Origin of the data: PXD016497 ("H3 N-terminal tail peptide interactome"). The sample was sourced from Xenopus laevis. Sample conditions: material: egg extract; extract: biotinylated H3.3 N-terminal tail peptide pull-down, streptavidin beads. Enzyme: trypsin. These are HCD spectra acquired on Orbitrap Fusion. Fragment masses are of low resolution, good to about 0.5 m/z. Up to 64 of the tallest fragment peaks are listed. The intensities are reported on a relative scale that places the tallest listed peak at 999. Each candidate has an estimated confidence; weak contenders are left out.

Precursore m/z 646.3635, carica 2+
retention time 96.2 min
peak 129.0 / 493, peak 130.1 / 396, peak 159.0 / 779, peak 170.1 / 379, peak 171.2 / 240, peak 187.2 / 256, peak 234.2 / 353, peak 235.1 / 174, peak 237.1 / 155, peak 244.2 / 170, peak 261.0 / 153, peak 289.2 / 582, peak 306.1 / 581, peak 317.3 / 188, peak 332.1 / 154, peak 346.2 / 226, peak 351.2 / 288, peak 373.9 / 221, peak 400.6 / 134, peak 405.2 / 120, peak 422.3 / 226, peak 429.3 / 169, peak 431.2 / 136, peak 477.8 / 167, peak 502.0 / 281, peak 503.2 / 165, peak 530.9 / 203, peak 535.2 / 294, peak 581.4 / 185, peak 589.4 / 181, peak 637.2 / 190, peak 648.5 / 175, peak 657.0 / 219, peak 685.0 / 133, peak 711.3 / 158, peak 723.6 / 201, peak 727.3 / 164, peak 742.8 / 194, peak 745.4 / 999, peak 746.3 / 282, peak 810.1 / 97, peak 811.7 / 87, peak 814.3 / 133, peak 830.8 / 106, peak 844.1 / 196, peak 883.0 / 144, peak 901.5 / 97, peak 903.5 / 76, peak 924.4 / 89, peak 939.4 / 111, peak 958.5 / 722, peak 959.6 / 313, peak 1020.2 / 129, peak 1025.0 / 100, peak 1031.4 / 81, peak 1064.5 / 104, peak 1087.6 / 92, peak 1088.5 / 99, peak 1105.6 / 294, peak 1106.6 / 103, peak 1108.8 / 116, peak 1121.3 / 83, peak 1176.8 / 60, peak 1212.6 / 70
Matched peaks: 351.2 y3 +FGK | 422.3 y4 +A | 535.2 y5 +I | 648.5 y6 +L | 745.4 y7 +P | 901.5 y9 +GV | 958.5 y10 +G | 1105.6 y11 +F | 1088.5 b10 | 129.0 y1-H2O | 187.2 y2-NH3 | 405.2 y4-NH3 | 306.1 a2 | 637.2 precursor-H2O^2+ | 746.3 y7 13C | 959.6 y10 13C | 1106.6 y11 13C
Candidates, best first:
1. WFGGVPLIAFGK (high)
Calculated mass: 1290.7125 Da
Error: -0.0 ppm
Matched intensity: 39%
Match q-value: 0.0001